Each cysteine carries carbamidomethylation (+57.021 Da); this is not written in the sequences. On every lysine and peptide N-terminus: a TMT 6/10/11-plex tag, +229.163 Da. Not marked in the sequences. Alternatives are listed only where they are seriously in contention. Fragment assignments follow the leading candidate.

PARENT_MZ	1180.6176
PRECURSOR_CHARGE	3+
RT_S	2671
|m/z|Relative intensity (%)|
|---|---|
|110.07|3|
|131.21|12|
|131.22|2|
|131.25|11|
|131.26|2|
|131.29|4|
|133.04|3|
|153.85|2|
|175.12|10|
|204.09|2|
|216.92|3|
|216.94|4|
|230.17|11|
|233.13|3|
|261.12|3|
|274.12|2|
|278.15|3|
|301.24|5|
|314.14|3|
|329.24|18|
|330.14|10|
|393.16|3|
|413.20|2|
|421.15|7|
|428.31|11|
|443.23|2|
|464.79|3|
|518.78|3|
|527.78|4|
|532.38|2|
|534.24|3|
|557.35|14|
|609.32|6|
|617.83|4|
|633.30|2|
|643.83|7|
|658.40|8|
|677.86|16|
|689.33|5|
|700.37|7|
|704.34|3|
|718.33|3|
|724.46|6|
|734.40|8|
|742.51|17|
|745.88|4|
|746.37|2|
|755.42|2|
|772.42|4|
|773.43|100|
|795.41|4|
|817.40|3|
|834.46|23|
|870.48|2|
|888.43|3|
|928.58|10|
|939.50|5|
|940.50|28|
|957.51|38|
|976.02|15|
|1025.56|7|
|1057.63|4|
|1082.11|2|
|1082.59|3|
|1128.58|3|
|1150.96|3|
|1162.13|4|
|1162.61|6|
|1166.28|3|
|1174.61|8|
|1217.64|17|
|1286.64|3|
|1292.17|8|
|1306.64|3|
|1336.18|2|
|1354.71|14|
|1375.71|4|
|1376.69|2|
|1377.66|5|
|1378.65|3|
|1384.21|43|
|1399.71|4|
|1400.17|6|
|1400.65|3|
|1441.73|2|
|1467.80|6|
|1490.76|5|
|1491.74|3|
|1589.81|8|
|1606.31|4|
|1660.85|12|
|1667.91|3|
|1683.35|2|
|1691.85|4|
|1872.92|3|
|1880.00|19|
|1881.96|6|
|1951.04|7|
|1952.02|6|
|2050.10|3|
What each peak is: 175.12 is y1 +R, 532.38 is y2 +K, 742.51 is y4 +PI, 928.58 is y6 +GE, 464.79 is y6 2+, 1057.63 is y7 +E, 609.32 is y8 2+ +C, 1354.71 is y9 +H, 677.86 is y9 2+, 1467.80 is y10 +I, 734.40 is y10 2+, 1667.91 is y12 +TV, 834.46 is y12 2+, 1880.00 is y14 +PD, 940.50 is y14 2+, 1951.04 is y15 +A, 976.02 is y15 2+, 2050.10 is y16 +V, 1025.56 is y16 2+, 1082.11 is y17 2+ +I, 1292.17 is y20 2+ +PYC, 1384.21 is y22 2+ +PS, 1441.73 is y23 2+ +D, 1606.31 is y26 2+ +VET, 329.24 is b1 +V, 428.31 is b2 +V, 557.35 is b3 +E, 658.40 is b4 +T, 773.43 is b5 +D, 870.48 is b6 +P, 957.51 is b7 +S, 1217.64 is b9 +PY, 1377.66 is b10 +C, 1490.76 is b11 +I, 1589.81 is b12 +V, 1660.85 is b13 +A, 1872.92 is b15 +PD, 1306.64 is b21 2+, 1683.35 is b26 2+, 1375.71 is y22-NH3 2+, 755.42 is b5-H2O, 939.50 is b7-H2O, 301.24 is a1, 1174.61 is parent-H2O 3+, 233.13 is internal-PY-CO, 261.12 is internal-PY, 274.12 is internal-CI, 314.14 is internal-TDP, 413.20 is internal-PDTV, 421.15 is internal-PYC, 534.24 is internal-PYCI, 704.34 is internal-PYCIVA, 718.33 is internal-PSPYCI, 110.07 is imm. H, 133.04 is imm. C(cam), 230.17 is intact tag
Best hit: VVETDPSPYCIVAPDTVIHCEGEPIKR, probability 0.99
Theoretical neutral mass: 3538.8206 Da; Error: +2.9 ppm; Explained intensity: 76%; Cleavages seen: 21 of 26; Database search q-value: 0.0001; Source protein: Transitional endoplasmic reticulum ATPase (Vcp, P46462); Location: 165-191; Observed mass: 3538.831 Da; Residues the ladder does not order: P8-Y9, P14-D15, T16-V17, G22-E23, P24-I25

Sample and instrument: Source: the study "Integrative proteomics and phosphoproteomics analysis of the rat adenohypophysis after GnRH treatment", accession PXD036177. The specimen is from Rattus norvegicus. Enzymatic digestion was performed using trypsin. Note that the data were acquired on Q Exactive HF with HCD fragmentation.